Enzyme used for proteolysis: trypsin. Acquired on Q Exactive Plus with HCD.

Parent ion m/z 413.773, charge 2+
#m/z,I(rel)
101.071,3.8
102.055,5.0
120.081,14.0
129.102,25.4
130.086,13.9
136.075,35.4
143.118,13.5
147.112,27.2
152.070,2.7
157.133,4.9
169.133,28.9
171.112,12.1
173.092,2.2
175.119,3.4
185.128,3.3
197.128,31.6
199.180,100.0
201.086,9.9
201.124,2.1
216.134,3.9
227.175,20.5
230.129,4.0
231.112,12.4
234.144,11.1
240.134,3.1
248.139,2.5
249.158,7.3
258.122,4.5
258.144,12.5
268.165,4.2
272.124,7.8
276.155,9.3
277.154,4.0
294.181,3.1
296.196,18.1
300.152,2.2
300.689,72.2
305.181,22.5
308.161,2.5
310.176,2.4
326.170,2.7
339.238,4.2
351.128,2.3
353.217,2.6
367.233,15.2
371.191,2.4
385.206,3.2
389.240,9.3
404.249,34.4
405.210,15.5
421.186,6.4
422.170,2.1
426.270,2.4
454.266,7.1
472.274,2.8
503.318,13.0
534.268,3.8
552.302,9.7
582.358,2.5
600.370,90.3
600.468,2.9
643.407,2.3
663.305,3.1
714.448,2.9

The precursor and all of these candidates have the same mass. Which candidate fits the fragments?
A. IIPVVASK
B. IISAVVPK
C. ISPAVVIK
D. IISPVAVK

A. b and y ions that find a matching peak: 8 for A, 4 for B, 2 for C and 4 for D.

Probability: 99%
Annotated peaks:
m/z 147.11: y1
m/z 234.14: y2
m/z 305.18: y3
m/z 404.25: y4
m/z 503.32: y5
m/z 600.37: y6
m/z 300.69: y6++
m/z 227.18: b2
m/z 129.10: y1-H2O
m/z 130.09: y1-NH3
m/z 216.13: y2-H2O
m/z 582.36: y6-H2O
m/z 199.18: a2
m/z 143.12: internal-VA-CO
m/z 169.13: internal-PV-CO
m/z 171.11: internal-VA
m/z 197.13: internal-PV
m/z 240.13: internal-VAS-H2O
m/z 258.14: internal-VAS
m/z 296.20: internal-PVV
m/z 367.23: internal-PVVA
m/z 454.27: internal-PVVAS